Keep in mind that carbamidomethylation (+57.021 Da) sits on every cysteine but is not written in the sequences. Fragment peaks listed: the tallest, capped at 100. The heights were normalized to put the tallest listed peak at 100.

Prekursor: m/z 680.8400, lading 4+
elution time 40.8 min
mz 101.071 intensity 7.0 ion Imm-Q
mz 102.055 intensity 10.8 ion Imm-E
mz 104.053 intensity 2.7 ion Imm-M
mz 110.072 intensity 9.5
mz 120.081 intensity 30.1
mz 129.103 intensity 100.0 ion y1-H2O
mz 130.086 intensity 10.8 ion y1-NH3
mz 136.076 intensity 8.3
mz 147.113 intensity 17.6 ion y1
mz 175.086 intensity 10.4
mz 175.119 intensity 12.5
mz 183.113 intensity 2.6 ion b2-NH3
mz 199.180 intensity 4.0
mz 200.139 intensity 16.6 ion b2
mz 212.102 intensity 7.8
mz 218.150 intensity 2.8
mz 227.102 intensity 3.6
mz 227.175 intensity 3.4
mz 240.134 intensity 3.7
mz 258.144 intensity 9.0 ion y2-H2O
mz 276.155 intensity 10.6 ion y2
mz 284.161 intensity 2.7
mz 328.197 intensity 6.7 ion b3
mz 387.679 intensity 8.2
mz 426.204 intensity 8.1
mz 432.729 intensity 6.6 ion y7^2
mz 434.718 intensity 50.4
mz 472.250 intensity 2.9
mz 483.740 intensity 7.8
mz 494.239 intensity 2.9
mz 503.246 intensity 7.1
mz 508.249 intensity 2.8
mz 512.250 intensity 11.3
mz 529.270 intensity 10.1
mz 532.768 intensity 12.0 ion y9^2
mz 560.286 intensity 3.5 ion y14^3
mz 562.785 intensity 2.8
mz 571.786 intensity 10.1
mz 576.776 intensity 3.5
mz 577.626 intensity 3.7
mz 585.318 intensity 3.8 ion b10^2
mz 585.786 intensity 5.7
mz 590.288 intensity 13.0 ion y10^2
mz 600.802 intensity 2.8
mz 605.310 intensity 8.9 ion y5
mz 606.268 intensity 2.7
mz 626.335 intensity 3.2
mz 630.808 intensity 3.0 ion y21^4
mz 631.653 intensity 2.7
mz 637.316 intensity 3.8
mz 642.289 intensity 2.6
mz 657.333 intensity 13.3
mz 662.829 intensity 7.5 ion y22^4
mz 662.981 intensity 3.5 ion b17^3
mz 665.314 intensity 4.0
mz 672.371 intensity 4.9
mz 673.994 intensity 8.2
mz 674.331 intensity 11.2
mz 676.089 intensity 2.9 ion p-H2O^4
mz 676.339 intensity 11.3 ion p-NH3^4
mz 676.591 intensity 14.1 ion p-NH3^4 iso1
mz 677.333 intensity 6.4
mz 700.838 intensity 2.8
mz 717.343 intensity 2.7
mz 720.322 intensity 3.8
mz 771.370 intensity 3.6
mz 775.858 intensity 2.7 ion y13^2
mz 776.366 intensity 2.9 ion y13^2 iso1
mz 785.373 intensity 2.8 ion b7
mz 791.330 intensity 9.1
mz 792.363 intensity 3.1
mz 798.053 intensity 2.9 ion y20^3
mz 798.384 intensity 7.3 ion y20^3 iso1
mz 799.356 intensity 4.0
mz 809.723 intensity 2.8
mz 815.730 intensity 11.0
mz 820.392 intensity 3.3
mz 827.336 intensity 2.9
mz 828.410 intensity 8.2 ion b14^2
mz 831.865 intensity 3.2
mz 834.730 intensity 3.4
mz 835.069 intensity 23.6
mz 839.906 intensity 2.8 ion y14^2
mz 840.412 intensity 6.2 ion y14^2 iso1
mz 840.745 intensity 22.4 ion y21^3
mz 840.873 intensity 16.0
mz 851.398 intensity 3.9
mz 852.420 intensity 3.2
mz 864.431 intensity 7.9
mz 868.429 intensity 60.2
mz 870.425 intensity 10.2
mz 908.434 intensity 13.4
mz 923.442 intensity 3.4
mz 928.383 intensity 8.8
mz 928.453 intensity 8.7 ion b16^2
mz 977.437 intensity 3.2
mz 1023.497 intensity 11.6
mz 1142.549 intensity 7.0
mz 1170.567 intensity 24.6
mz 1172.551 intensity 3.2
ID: AKQEQEAKQKLEEDAEMKSLEEK picked at isotope +1
Assignment confidence: 0.85
Runners-up: another sequence or form, 0.15
PTMs: none; Theoretical neutral mass: 2718.3382 Da; Intensity explained: 39%; Organism: Homo sapiens; Precursor neutral mass: 2719.331 Da (M+1 peak); Stretches of unproven order: E4-A7, K8-Q9, L11-E13, A15-E16, S19-E21

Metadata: In terms of species, the sample is from Homo sapiens. Recorded for this sample: strain: K562; material: cytoplasmic fraction; extract: total protein; method: nanoLC-MS/MS Q Exactive Plus, data-dependent. The peptides come from proteins digested with trypsin. The experiment used HCD for fragmentation.